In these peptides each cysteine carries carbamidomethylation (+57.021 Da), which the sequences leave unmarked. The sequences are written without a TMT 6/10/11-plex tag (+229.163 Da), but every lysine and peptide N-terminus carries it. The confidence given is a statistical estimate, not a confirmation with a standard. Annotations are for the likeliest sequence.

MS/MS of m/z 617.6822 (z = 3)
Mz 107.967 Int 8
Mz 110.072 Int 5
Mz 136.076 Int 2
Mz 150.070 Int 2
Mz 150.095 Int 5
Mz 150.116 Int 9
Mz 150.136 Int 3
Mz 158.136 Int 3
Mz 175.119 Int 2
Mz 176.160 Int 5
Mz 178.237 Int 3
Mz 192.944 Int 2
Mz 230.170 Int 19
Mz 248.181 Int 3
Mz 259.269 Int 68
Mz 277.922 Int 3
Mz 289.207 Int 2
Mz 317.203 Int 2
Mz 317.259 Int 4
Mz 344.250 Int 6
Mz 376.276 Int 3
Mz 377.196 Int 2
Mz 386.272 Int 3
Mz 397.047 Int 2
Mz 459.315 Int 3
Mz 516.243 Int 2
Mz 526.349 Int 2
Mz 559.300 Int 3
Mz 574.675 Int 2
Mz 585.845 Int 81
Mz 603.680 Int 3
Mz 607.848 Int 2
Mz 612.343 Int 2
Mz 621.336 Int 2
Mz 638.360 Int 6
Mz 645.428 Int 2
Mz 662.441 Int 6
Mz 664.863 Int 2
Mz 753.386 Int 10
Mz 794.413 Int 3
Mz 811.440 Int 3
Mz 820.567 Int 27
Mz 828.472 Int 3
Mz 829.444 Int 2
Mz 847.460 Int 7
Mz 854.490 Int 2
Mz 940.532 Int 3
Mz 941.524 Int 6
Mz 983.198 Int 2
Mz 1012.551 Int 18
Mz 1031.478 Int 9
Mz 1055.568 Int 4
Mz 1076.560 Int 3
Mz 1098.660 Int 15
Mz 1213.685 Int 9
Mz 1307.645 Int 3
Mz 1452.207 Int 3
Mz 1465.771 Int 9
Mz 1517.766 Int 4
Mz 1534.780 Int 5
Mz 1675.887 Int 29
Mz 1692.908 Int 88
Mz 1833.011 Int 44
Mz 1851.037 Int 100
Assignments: 376.28 y1, 820.57 y3, 1098.66 y5, 1213.69 y6, 664.86 y7^2, 1465.77 y8, 386.27 b1, 638.36 b3, 753.39 b4, 377.20 b4^2, 1031.48 b6, 516.24 b6^2, 621.34 b3-NH3, 1851.04 prec, 110.07 Imm-H, 136.08 Imm-Y, 230.17 tag ion
Candidates:
  RHDDYDSKK: 99%
Formula: C72[13C]12H134N19[15N]3O24
Taxon: Bacillus subtilis
Residues whose order the peaks leave open: Y5-D6, S7-K8

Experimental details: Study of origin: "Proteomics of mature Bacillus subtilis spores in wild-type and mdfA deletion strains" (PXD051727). Origin (species): Bacillus subtilis PY79. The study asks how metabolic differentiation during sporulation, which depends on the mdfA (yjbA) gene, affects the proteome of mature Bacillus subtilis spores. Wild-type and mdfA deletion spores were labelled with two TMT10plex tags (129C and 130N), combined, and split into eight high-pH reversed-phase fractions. Sample conditions: strain: PY79; material: mature spores; extract: high pH reversed-phase peptide fraction; fraction: 3. Digestion protease: trypsin. These spectra were measured on Orbitrap Fusion.